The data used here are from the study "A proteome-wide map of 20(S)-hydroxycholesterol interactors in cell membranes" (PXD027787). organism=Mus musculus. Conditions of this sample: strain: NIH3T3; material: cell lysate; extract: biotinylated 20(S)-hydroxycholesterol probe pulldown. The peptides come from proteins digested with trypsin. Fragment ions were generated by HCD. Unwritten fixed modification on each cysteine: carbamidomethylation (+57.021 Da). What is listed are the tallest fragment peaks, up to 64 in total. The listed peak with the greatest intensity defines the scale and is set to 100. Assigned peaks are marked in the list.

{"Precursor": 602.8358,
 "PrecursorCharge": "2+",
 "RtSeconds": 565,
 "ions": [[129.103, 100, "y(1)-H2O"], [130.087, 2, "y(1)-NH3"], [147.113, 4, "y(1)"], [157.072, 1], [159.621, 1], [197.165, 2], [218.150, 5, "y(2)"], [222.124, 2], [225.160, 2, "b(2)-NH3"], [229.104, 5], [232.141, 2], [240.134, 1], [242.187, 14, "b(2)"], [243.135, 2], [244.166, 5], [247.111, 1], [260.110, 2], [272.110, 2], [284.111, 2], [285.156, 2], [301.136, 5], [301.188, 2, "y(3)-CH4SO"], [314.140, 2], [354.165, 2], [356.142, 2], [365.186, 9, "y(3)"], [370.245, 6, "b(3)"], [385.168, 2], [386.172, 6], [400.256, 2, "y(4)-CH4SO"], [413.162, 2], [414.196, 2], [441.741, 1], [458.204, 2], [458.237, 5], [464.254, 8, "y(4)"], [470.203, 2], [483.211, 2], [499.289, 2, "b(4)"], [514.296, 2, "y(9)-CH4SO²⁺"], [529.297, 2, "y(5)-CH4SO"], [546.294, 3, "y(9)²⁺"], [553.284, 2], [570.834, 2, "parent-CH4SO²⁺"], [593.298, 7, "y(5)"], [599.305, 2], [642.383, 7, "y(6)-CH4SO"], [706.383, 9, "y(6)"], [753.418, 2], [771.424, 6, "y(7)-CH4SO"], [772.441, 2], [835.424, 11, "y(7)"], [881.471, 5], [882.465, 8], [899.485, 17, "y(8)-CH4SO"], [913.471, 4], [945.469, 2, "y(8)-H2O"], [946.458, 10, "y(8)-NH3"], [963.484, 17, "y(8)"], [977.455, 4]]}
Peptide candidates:
- LKQEIEVM(+15.99)AK, 0.99
Elemental formula: C52H93N13O17S | Precursor error: +3.1 ppm | Intensity explained: 73% | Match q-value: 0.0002